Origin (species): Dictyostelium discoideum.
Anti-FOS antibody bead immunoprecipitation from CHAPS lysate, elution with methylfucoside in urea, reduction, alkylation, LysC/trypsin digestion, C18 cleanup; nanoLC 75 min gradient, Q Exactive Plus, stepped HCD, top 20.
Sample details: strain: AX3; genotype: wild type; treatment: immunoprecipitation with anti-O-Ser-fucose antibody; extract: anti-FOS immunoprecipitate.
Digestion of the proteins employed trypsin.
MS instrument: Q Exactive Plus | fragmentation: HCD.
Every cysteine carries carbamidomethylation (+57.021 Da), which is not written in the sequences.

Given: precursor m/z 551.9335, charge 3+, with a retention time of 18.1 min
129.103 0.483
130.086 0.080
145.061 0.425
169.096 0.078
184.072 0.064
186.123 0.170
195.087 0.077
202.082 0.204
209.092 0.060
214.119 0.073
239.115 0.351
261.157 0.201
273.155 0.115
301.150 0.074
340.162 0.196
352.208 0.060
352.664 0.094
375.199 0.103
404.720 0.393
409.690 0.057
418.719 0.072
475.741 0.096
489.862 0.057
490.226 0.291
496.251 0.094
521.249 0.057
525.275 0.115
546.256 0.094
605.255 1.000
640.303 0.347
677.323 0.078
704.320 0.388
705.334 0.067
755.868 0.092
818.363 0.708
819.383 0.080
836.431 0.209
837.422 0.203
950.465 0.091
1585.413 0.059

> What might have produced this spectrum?
1. SGGVTHTPVNVDDNNK - 0.99

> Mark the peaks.
y5 = 605.255, y7 = 818.363, y1-H2O = 129.103, b2 = 145.061, y6 = 704.320, internal TH = 239.115, b7 = 640.303, y4 = 490.226, b9 = 836.431, b3 = 202.082, y2 = 261.157, internal THT = 340.162, internal VN-CO = 186.123, b11^2+ = 525.275, a4 = 273.155, y3 = 375.199, b10^2+ = 475.741, y6^2+ = 352.664, parent-NH3^3+ = 546.256, b10 = 950.465, y1-NH3 = 130.086, y12^2+ = 677.323, b4 = 301.150, internal VN = 214.119, b9^2+ = 418.719, b3-H2O = 184.072, y7^2+ = 409.690, b6-H2O = 521.249

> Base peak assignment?
The ion at m/z 605.255 is y5, corresponding to the last 5 residues (DDNNK), charge 1+.